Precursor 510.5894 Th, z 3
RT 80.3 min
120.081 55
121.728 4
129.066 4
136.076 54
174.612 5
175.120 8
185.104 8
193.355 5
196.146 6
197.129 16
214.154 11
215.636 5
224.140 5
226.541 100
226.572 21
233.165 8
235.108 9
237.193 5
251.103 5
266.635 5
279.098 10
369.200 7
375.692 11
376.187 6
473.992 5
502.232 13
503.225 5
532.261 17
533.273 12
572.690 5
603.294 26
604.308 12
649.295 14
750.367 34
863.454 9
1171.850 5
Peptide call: QLYDFLFAYHGR, probability 95% / QLYDFIFAYHGR, probability 5%
Molecular formula: C74H100N18O18; Theoretical neutral mass: 1528.7463 Da; Precursor error: +0.0 ppm; Intensity explained: 58%; Bonds covered: 6 of 11; Measured neutral mass: 1528.746 Da
Annotation, taking the likeliest candidate:
immonium F	120.081
immonium Y	136.076
y1	175.120
y3^2	185.104
a2	214.154
b2-H2O	224.140
int. AY	235.108
int. YD-CO	251.103
y4^2	266.635
int. YD	279.098
y3	369.200
y6^2	375.692
int. DFL	376.187
b4-H2O	502.232
y4	532.261
y5	603.294
b5-H2O	649.295
y6	750.367
y7	863.454

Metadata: In terms of species, the sample is from Fomitopsis pinicola. Protease used: trypsin. Spectra were acquired on Orbitrap Exploris 480.